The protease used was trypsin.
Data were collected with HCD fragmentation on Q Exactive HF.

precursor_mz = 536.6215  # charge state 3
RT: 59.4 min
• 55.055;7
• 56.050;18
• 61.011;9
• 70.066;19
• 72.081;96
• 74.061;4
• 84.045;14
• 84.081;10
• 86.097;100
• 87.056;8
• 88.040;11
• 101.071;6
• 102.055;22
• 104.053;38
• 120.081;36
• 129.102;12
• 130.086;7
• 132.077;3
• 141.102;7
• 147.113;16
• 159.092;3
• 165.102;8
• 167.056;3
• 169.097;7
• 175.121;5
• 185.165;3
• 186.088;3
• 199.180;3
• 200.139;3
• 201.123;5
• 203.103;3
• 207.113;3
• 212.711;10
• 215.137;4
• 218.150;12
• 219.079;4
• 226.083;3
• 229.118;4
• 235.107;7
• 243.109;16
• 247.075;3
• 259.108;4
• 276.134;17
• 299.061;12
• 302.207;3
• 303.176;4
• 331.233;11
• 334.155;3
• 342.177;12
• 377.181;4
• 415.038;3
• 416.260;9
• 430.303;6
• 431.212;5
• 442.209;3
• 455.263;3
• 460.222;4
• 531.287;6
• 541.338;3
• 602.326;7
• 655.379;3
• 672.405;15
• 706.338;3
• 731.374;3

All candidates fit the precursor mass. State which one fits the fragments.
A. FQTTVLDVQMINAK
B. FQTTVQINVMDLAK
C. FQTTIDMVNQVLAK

Selected: C, FQTTIDMVNQVLAK. Compare the matched b and y ions: 5 for A, 6 for B and 9 for C.

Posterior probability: 0.99
Peak labels:
- immonium L/I, 86.097
- immonium V, 72.081
- immonium M, 104.053
- immonium F, 120.081
- b2, 276.134
- internal NQ, 243.109
- y1, 147.113
- y6, 672.405
- immonium Q-NH3, 84.045
- y2, 218.150
- internal VNQ, 342.177
- y1-H2O, 129.102
- immonium D, 88.040
- y3, 331.233
- immonium K-NH3, 84.081
- immonium N, 87.056
- y1-NH3, 130.086
- y4, 430.303
- immonium Q, 101.071
- y2-NH3, 201.123
- internal TTID, 431.212
- b4-H2O, 460.222
- b2-NH3, 259.108
- b3, 377.181
- internal DM-CO, 219.079
- y1++, 74.061
- internal TI, 215.137
- internal ID, 229.118
- b6, 706.338
- internal NQVL, 455.263
- internal TT, 203.103
- internal DM, 247.075
- y2-H2O, 200.139
- y6-NH3, 655.379
- y5-NH3, 541.338